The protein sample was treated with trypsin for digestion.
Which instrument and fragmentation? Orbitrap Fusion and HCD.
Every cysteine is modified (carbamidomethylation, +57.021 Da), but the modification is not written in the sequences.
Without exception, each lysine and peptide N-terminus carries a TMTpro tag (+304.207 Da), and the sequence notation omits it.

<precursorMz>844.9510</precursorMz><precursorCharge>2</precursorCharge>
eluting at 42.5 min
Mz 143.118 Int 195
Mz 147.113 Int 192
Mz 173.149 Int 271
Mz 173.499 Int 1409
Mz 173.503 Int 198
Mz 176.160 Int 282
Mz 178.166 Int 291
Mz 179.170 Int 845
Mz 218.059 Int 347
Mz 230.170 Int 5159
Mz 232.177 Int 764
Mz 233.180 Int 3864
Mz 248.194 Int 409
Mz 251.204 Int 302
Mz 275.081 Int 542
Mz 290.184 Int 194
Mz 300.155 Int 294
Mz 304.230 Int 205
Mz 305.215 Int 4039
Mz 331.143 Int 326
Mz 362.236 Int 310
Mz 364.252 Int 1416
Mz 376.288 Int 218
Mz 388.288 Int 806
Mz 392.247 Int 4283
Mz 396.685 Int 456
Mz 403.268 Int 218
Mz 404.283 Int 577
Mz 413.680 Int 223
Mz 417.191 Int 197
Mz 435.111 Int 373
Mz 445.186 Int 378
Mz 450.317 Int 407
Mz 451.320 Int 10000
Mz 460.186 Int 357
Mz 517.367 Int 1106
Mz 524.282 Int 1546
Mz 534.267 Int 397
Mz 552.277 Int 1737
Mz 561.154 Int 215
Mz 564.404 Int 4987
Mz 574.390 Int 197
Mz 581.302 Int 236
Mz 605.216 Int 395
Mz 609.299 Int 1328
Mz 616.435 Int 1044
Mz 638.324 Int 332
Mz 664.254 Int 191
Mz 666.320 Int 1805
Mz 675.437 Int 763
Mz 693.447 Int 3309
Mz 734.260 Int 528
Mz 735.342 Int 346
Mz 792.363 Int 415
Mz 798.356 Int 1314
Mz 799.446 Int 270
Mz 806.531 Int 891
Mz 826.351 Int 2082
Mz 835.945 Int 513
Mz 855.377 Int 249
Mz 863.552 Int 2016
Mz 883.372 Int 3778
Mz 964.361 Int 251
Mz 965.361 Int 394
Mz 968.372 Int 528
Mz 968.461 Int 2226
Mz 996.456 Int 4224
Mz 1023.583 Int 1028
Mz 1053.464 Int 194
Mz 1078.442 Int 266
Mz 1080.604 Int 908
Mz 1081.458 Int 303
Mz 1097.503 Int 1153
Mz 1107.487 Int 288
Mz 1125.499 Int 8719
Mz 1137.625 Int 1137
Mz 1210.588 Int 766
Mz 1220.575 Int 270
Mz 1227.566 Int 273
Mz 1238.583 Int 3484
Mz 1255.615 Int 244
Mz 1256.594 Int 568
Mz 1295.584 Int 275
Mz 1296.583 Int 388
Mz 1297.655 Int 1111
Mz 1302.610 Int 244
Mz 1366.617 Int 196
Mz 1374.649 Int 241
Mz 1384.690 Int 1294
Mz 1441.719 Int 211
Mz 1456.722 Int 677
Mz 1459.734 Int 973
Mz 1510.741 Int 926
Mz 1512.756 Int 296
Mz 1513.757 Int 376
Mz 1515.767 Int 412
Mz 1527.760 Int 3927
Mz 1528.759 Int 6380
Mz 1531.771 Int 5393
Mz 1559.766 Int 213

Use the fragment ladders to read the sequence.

Precursor: m/z 844.9510; charge: 2+; neutral mass: 1687.887 Da.

y series, reading in from the C-terminus, initial value water plus a proton (19.018):
y1 451.320: +432.302 = K(+304.21)
y2 564.404: +113.084 = L/I
y3 693.447: +129.043 = E
y4 806.531: +113.084 = L/I
y5 863.552: +57.021 = G
y6 1023.583: +160.031 = C(+57.02)
y7 1080.604: +57.021 = G
y8 1137.625: +57.021 = G
y9 1297.655: +160.030 = C(+57.02)
Step from the last y ion to MH+: 391.24 = S with the terminal +304.21

b ladder (N-terminus first), start = proton (1.007):
b1 392.247: +391.240 = S with the terminal +304.21
b2 552.277: +160.030 = C(+57.02)
b3 609.299: +57.022 = G
b4 666.320: +57.021 = G
b5 826.351: +160.031 = C(+57.02)
b6 883.372: +57.021 = G
b7 996.456: +113.084 = L/I
b8 1125.499: +129.043 = E
b9 1238.583: +113.084 = L/I
From the last b ion to the whole peptide (MH+, less water): 432.30 = K(+304.21)

The peptide that matches is SCGGCGLEIK, with a calculated mass of 1687.888 Da. Caveat: nothing in these steps tells L from I.

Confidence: 99%
Peak labels: 218.059 [internal CG]; 275.081 [internal CGG]; 300.155 [internal GLE]; 305.215 [cleaved tag]; 331.143 [internal CGL]; 364.252 [a1]; 392.247 [b1]; 435.111 [internal CGGC]; 451.320 [y1]; 460.186 [internal CGLE]; 524.282 [a2]; 534.267 [b2-H2O]; 552.277 [b2]; 564.404 [y2]; 581.302 [a3]; 609.299 [b3]; 638.324 [a4]; 666.320 [b4]; 675.437 [y3-H2O]; 693.447 [y3]; 798.356 [a5]; 806.531 [y4]; 826.351 [b5]; 835.945 [p-H2O²⁺]; 855.377 [a6]; 863.552 [y5]; 883.372 [b6]; 968.461 [a7]; 996.456 [b7]; 1023.583 [y6]; 1080.604 [y7]; 1097.503 [a8]; 1107.487 [b8-H2O]; 1125.499 [b8]; 1137.625 [y8]; 1210.588 [a9]; 1220.575 [b9-H2O]; 1238.583 [b9]; 1297.655 [y9]